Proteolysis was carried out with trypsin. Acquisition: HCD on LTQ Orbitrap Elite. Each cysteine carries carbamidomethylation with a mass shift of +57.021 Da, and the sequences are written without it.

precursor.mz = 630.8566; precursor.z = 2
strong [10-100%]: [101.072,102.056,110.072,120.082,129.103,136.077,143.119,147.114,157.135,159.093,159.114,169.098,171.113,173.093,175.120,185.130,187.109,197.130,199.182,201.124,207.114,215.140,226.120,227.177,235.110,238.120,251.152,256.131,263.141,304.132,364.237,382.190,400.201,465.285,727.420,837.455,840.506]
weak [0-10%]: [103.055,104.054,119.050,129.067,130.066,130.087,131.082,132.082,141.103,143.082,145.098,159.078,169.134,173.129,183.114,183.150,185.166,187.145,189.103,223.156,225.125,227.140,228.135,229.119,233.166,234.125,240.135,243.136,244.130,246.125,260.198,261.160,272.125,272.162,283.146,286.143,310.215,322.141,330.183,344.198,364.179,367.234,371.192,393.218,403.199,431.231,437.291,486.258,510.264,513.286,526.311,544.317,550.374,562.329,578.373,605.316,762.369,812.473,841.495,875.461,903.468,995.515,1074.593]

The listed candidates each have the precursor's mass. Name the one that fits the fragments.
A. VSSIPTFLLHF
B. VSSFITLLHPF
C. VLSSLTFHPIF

VSSFITLLHPF, listed as B.

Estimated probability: 99%
Annotation: 110.072 imm(H); 120.082 imm(F); 159.114 a2+; 169.098 b2-H2O+; 187.109 b2+; 256.131 b3-H2O+; 263.141 y2+; 304.132 int. SSF-H2O; 322.141 int. SSF; 364.237 int. LLH; 382.190 y3-H2O+; 400.201 y3+; 403.199 b4-H2O+; 465.285 int. TLLH; 513.286 y4+; 727.420 y6+; 840.506 y7+